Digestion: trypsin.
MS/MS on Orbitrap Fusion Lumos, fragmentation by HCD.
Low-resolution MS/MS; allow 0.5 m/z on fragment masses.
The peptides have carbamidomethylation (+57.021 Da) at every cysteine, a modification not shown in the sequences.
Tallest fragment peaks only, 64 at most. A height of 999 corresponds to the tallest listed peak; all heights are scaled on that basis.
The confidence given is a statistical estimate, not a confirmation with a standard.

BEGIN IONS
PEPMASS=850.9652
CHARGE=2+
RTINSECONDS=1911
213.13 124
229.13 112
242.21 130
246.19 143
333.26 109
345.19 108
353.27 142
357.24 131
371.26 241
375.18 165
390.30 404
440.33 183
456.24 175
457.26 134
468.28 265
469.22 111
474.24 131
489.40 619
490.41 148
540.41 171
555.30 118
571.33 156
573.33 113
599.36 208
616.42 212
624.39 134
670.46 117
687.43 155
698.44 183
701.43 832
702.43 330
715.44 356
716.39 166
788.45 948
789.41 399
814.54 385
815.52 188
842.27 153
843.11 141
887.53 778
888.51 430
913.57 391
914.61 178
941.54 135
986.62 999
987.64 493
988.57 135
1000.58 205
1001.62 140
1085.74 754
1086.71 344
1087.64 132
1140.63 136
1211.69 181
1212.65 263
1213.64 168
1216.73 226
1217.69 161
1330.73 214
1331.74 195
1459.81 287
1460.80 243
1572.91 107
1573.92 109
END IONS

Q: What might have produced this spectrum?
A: {"KLENMVVVSPDVGSVK": 0.99}

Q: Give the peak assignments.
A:
| m/z | ion |
|---|---|
| 229.13 | y(2)-NH3 |
| 242.21 | b(2) |
| 246.19 | y(2) |
| 333.26 | y(3) |
| 353.27 | b(3)-H2O |
| 371.26 | b(3) |
| 390.30 | y(4) |
| 468.28 | b(4)-NH3 |
| 469.22 | b(4)-NH3 iso1 |
| 489.40 | y(5) |
| 490.41 | y(5) iso1 |
| 599.36 | b(5)-NH3 |
| 616.42 | b(5) |
| 687.43 | a(6) |
| 698.44 | b(6)-NH3 |
| 701.43 | y(7) |
| 702.43 | y(7) iso1 |
| 715.44 | b(6) |
| 716.39 | b(6) iso1 |
| 788.45 | y(8) |
| 789.41 | y(8) iso1 |
| 814.54 | b(7) |
| 815.52 | b(7) iso1 |
| 842.27 | parent-H2O++ |
| 887.53 | y(9) |
| 888.51 | y(9) iso1 |
| 913.57 | b(8) |
| 914.61 | b(8) iso1 |
| 986.62 | y(10) |
| 987.64 | y(10) iso1 |
| 1000.58 | b(9) |
| 1001.62 | b(9) iso1 |
| 1085.74 | y(11) |
| 1086.71 | y(11) iso1 |
| 1212.65 | b(11) |
| 1213.64 | b(11) iso1 |
| 1216.73 | y(12) |
| 1217.69 | y(12) iso1 |
| 1330.73 | y(13) |
| 1331.74 | y(13) iso1 |
| 1459.81 | y(14) |
| 1460.80 | y(14) iso1 |
| 1572.91 | y(15) |
| 1573.92 | y(15) iso1 |

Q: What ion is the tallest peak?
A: The peak at m/z 986.62 is the ion y(10), which here means the last 10 residues (VVSPDVGSVK), charge 1+.